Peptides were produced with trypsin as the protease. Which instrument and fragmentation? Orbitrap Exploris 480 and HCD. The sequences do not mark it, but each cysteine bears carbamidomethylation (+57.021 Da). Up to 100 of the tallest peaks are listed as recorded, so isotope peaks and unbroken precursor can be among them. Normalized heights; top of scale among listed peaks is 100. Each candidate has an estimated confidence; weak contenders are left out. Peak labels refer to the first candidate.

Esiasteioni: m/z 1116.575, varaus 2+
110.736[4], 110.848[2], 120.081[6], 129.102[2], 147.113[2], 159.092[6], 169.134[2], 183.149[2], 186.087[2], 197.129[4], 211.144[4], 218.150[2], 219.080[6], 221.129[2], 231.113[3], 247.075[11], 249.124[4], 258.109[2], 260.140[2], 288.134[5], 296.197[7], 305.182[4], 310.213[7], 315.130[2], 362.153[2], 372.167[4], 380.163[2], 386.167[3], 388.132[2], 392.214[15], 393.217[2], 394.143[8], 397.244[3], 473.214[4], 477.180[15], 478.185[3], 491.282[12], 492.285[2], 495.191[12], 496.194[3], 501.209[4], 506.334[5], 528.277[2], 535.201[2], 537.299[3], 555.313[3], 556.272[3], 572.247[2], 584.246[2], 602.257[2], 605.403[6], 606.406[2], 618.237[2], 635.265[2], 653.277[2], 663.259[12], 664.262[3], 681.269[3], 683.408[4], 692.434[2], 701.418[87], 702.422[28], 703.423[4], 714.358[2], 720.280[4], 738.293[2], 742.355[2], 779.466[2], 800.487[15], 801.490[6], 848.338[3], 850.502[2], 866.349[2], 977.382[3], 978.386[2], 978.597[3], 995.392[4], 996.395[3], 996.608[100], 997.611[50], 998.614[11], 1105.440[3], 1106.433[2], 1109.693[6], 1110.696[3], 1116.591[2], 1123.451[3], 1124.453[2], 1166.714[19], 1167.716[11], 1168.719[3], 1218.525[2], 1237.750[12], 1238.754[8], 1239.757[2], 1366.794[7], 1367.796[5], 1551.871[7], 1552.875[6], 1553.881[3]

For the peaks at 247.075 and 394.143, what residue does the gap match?
Measured gap 147.068 versus residue mass 147.068: a match to phenylalanine (F).

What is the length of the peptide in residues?
21 residues in total.

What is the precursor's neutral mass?
First m/z − 1.00728, then × 2: 2231.135 Da.

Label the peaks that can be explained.
147.113 y1, 218.150 y2, 305.182 y3, 392.214 y4, 491.282 y5, 701.418 y7, 800.487 y8, 996.608 y10, 1109.693 y11, 1166.714 y12, 1237.750 y13, 1366.794 y14, 1551.871 y16, 247.075 b2, 394.143 b3, 495.191 b4, 681.269 b5, 738.293 b6, 866.349 b7, 995.392 b8, 1123.451 b10, 129.102 y1-H2O, 683.408 y7-H2O, 978.597 y10-H2O, 477.180 b4-H2O, 663.259 b5-H2O, 720.280 b6-H2O, 848.338 b7-H2O, 977.382 b8-H2O, 1105.440 b10-H2O, 1218.525 b11-H2O, 219.080 a2, 653.277 a5, 169.134 internal PV-CO, 183.149 internal IP-CO, 186.087 internal GQ, 197.129 internal PV, 211.144 internal IP, 221.129 internal FT-CO, 231.113 internal FT-H2O, 249.124 internal FT, 258.109 internal QE, 260.140 internal TW-CO, 288.134 internal TW, 296.197 internal PVV, 310.213 internal IPV, 315.130 internal GQE, 362.153 internal MFT-H2O, 372.167 internal WGQ, 380.163 internal MFT, 386.167 internal GQEA, 397.244 internal PIVS, 473.214 internal TWGQ, 501.209 internal WGQE, 506.334 internal PVVPI, 555.313 internal PIVSSA, 605.403 internal PVVPIV, 120.081 Imm-F, 159.092 Imm-W, 393.217 y4 13C, 478.185 b4-H2O 13C, 492.285 y5 13C, 496.194 b4 13C, 606.406 internal PVVPIV 13C, 664.262 b5-H2O 13C, 702.422 y7 13C, 703.423 y7 13C2, 801.490 y8 13C, 978.386 b8-H2O 13C, 996.395 b8 13C, 997.611 y10 13C, 998.614 y10 13C2, 1110.696 y11 13C, 1124.453 b10 13C, 1167.716 y12 13C, 1168.719 y12 13C2, 1238.754 y13 13C, 1239.757 y13 13C2, 1367.796 y14 13C, 1552.875 y16 13C, 1553.881 y16 13C2

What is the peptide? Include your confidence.
DMFTWGQEAGIPVVPIVSSAK 0.99

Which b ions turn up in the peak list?
b2, b3, b4, b5, b6, b7, b8 and b10.

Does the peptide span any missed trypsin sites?
It has none.

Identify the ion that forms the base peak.
The peak at m/z 996.608 is the ion y10, which here means the last 10 residues (PVVPIVSSAK), charge 1+.

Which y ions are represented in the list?
y1, y2, y3, y4, y5, y7, y8, y10, y11, y12, y13, y14 and y16.